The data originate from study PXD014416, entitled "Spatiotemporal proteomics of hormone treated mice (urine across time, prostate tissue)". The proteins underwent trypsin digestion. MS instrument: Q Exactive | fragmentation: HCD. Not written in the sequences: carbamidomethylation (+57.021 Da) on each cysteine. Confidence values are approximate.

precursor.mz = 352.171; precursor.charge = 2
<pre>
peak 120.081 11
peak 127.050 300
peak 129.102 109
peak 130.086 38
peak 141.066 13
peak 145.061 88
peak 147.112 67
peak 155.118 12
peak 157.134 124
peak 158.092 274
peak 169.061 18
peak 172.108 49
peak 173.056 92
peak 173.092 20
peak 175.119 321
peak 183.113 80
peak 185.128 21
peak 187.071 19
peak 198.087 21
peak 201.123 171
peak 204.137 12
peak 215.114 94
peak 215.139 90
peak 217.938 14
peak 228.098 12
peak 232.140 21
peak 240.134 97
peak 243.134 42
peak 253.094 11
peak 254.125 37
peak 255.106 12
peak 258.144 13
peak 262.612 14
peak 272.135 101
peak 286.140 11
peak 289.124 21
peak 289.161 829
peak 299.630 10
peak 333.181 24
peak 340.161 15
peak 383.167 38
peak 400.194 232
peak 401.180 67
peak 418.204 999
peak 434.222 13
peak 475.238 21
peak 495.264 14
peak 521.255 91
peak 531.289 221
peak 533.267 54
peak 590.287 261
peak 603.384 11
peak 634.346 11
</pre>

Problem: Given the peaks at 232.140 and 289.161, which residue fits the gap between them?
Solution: The gap amounts to 57.021; the matching residue is glycine (G) at residue mass 57.021.

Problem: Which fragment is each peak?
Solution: y(1) +R = 175.119; y(2) +G = 232.140; y(3) +G = 289.161; y(4) +E = 418.204; y(5) +I = 531.289; b(2) +GD = 173.056; b(3) +I = 286.140; y(1)-NH3 = 158.092; y(2)-NH3 = 215.114; y(3)-NH3 = 272.135; y(4)-H2O = 400.194; y(4)-NH3 = 401.180; a(2) = 145.061; a(3) = 258.144; EG-H2O internal = 169.061; EG internal = 187.071; IE-CO internal = 215.139; IE internal = 243.134

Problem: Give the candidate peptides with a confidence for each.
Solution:
  GDIEGGR (prob. 99%)

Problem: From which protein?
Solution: WAP four-disulfide core domain protein 3 (Wfdc3, Q14AE4), residues 59 to 65.

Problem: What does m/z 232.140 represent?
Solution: The peak at m/z 232.140 comes from y(2), that is, the last 2 residues (GR), charge 1+.